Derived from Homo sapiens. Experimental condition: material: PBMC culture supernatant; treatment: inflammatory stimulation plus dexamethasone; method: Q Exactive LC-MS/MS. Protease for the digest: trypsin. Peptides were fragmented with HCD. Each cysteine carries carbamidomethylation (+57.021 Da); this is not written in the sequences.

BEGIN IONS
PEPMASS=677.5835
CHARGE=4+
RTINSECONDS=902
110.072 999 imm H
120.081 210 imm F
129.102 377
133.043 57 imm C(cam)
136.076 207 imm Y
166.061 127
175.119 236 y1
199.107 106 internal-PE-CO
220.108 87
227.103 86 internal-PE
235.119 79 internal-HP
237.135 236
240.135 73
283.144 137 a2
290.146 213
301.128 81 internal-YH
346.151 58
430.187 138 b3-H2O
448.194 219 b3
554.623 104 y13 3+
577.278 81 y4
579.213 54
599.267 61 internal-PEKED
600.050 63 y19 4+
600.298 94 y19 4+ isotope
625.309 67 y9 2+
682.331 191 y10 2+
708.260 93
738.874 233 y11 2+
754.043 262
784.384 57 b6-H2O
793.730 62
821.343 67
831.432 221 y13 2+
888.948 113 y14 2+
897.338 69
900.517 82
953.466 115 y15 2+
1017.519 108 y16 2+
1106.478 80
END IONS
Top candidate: FYHPEKEDGKLNKLCRDELCR [0.99]
Molecular formula: C116H183N35O36S2; Error: +1.6 ppm; Matched intensity: 68%; Backbone bonds with an ion: 11 of 20; Residues the ladder does not order: F1-Y2, P4-E5, G9-K10, K13-D17, E18-C20